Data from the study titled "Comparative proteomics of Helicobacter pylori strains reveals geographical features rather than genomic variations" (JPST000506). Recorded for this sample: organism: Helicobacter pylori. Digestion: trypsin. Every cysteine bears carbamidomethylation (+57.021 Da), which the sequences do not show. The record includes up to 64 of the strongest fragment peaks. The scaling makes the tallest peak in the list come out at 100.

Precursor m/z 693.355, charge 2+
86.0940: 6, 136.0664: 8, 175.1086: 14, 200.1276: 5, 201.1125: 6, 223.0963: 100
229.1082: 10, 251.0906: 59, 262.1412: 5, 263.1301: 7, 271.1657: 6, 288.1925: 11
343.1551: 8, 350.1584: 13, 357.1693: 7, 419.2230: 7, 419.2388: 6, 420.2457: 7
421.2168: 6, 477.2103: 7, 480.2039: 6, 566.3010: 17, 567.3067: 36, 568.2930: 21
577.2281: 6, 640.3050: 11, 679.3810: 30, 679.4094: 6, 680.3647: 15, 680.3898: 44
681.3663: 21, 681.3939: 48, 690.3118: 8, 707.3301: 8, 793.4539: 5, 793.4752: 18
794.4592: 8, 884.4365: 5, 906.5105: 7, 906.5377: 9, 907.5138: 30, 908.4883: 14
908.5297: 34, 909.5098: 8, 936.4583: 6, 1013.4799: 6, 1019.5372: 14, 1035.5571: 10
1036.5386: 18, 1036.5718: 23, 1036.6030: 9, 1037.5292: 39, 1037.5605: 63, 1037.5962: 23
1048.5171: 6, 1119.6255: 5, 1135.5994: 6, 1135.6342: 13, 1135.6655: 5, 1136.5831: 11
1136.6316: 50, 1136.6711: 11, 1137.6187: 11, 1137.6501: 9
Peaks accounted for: 288.1925 is y2 +LR; 419.2388 is y3 +M; 566.3010 is y4 +F; 679.4094 is y5 +L; 907.5138 is y7 +N(deam)I; 1036.5386 is y8 +E; 1135.6342 is y9 +V; 568.2930 is y9^2+; 251.0906 is b2 +SY; 350.1584 is b3 +V; 707.3301 is b6 +EN(deam)I; 271.1657 is y2-NH3; 1019.5372 is y8-NH3; 577.2281 is b5-NH3; 690.3118 is b6-NH3; 86.0940 is immonium L/I; 908.5297 is y7 13C
Sequences that fit:
#1 SYVEN(deam)ILFMLR (0.40)
Measured neutral mass: 1384.695 Da